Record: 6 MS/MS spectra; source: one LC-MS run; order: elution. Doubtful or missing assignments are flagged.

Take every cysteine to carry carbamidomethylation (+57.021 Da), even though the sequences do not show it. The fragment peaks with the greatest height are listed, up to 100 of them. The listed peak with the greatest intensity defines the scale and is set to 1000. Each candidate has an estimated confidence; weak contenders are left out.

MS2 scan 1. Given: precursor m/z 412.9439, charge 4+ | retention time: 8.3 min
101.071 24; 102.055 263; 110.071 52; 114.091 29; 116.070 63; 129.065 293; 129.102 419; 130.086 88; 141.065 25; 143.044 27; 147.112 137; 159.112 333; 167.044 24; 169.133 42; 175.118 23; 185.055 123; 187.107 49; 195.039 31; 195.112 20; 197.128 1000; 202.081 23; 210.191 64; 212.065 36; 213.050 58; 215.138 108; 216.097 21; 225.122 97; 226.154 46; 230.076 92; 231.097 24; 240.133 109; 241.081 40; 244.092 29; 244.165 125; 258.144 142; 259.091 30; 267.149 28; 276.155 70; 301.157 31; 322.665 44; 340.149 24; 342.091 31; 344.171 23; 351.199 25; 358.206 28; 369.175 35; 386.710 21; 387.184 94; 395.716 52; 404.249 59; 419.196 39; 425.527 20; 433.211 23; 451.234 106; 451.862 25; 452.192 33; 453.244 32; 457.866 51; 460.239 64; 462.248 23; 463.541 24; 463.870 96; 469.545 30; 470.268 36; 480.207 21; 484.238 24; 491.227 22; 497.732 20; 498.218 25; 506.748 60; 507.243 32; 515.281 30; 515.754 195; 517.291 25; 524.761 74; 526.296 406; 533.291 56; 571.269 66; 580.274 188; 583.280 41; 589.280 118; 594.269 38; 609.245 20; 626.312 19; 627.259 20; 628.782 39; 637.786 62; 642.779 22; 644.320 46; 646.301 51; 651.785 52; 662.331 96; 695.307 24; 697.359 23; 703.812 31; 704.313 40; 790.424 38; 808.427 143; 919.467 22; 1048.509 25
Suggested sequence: no peptide assigned

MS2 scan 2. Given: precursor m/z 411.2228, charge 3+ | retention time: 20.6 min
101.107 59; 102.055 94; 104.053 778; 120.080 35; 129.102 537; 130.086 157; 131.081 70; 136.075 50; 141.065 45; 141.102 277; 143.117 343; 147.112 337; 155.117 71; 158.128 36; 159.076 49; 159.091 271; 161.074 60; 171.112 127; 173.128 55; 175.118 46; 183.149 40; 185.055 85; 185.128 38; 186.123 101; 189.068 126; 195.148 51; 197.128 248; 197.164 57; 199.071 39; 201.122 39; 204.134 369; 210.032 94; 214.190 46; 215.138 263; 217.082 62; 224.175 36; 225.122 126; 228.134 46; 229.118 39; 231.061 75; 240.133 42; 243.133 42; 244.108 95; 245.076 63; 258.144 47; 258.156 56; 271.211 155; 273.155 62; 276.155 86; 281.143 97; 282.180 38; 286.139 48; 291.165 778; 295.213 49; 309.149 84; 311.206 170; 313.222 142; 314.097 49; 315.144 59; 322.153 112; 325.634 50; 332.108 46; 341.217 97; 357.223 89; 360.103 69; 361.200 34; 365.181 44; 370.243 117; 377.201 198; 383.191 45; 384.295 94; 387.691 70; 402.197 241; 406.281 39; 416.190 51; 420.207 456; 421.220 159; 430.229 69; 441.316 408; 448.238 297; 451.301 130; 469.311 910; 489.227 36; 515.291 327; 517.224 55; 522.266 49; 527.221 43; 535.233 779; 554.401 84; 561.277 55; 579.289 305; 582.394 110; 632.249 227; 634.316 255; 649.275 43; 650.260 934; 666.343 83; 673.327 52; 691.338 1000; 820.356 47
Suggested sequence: GLLGKLDMCPK
Probability: 20%
Competing matches: GLLGKDLMCPK, 20%
Two adjacent residues could be the other way round.
Fragment ions, assuming the first: 101.107 (imm K), 104.053 (imm M), 129.102 (y1-H2O), 130.086 (y1-NH3), 143.117 (a2), 147.112 (y1), 171.112 (b2), 313.222 (a4), 325.634 (y5++), 341.217 (b4), 441.316 (a5), 451.301 (b5-H2O), 469.311 (b5), 517.224 (y4-H2O), 522.266 (y9-H2O++), 535.233 (y4), 554.401 (a6), 582.394 (b6), 632.249 (y5-H2O), 650.260 (y5)

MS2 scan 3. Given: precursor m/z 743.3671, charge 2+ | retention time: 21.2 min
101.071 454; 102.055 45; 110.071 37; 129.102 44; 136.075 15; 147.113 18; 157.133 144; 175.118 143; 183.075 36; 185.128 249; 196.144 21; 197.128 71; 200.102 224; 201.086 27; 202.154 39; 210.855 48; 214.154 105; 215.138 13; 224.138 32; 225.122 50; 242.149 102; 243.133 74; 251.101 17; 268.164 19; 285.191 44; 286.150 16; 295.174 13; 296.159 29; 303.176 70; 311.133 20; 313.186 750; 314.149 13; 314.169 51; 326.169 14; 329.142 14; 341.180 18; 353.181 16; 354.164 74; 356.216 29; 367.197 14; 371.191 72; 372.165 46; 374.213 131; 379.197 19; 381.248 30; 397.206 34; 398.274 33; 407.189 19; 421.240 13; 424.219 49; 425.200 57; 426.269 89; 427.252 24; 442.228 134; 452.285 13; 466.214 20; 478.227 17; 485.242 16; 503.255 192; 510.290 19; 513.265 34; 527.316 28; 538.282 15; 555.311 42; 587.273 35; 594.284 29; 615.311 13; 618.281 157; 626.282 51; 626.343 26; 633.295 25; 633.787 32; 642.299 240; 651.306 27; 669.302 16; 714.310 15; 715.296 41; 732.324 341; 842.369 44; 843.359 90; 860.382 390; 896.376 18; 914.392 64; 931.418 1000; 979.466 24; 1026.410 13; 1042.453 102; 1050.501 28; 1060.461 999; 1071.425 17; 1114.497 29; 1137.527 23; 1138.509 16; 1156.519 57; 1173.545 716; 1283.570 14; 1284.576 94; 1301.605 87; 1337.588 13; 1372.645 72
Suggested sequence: no reliable match

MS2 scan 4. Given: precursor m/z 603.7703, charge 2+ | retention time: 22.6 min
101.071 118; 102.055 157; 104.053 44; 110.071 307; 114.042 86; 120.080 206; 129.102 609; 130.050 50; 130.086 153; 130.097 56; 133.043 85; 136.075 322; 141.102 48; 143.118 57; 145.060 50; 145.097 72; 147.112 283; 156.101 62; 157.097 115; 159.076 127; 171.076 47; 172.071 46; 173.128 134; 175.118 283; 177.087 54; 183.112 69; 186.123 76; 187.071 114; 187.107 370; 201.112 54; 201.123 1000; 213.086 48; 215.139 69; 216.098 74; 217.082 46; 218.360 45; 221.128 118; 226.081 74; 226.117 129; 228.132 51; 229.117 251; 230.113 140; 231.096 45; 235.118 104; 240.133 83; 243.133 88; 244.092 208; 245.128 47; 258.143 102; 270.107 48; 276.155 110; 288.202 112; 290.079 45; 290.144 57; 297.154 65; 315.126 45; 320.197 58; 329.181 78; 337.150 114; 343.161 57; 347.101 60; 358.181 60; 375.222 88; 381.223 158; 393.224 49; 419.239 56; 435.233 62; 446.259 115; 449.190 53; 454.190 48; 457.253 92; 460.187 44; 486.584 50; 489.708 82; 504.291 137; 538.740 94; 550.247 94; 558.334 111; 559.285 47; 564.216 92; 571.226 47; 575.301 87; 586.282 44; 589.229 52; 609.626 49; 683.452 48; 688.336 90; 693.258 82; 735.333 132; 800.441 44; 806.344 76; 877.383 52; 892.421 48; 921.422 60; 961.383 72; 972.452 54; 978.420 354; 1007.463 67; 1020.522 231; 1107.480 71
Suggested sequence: none found

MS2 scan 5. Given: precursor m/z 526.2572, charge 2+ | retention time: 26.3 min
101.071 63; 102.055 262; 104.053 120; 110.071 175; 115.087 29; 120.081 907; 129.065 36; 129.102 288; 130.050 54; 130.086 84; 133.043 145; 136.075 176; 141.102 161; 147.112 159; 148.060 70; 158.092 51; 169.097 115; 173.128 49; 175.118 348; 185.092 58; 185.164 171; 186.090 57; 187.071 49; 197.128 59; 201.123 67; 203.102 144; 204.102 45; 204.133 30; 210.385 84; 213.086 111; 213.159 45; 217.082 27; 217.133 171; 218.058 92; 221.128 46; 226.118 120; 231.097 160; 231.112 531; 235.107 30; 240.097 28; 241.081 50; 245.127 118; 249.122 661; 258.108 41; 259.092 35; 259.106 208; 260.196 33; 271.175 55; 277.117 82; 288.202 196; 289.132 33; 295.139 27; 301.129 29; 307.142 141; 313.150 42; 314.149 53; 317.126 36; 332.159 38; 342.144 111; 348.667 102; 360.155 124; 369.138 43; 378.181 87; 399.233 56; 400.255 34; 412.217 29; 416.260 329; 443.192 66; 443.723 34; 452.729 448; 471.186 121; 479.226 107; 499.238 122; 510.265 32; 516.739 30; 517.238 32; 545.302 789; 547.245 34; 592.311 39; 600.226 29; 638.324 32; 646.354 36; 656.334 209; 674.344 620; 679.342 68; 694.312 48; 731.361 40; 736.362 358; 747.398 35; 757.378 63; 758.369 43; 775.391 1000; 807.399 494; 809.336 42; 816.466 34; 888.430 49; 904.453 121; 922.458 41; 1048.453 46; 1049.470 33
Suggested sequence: unassigned
Some peaks fit a peptide that may have been co-isolated: FPAGSITACK (2+), giving 147.112 (y1), 245.127 (b2), 307.142 (y2), 378.181 (y3), 479.226 (y4), 592.311 (y5), 679.342 (y6), 736.362 (y7), 807.399 (y8), 904.453 (y9)

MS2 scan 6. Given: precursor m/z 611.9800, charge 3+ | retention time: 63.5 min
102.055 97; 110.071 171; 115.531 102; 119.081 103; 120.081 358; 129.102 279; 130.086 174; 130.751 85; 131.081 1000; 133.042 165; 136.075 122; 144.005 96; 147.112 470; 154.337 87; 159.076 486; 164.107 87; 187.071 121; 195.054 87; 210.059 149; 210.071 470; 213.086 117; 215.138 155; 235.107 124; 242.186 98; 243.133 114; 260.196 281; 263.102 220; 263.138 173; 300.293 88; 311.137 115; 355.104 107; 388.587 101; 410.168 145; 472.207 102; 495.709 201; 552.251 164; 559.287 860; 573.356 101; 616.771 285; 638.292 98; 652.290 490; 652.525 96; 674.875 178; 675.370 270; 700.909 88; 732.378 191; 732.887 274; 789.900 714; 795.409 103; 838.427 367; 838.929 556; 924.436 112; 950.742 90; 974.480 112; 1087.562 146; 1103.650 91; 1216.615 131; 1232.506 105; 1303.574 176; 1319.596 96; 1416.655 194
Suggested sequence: not identified

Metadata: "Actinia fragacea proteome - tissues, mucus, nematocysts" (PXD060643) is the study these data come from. Biological source: Actinia fragacea. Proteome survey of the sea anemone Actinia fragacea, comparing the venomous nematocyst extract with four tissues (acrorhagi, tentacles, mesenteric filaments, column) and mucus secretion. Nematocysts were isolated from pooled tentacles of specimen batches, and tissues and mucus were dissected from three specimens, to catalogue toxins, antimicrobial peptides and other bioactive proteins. Sample details: extract: SDT buffer protein extract, trypsin digest. The digestion used trypsin. Measurements were performed with Q Exactive HF as the instrument.